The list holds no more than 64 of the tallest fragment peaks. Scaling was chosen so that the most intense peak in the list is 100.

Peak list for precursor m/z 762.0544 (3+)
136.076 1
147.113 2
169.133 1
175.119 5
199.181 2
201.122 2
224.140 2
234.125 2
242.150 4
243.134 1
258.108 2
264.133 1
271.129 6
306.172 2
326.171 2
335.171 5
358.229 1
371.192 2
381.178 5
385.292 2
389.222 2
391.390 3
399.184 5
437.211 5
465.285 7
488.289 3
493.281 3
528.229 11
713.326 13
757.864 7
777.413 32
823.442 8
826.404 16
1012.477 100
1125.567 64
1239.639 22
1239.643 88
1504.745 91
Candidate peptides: {"(+27.99)-ELQELIQYPVEHPEKFEK": "30%", "none of these": "70%"}
Neutral mass: 2283.141 Da
Ion assignments:
136.076 → Y immonium
147.113 → y(1)+
243.134 → a(2)+
271.129 → b(2)+
326.171 → int PVE
371.192 → a(3)+
381.178 → b(3)-H2O+
399.184 → b(3)+
528.229 → b(4)+
777.413 → y(6)+
1239.639 → y(10)+

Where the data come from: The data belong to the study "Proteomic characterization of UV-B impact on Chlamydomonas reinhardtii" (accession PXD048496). The sample was taken from Chlamydomonas reinhardtii. Experimental condition: material: cells, membrane-enriched pellet; treatment: control (UV-B blocked); time: 16 h; medium: High Salt Medium. The proteins underwent trypsin digestion. For these measurements the instrument was Q Exactive HF.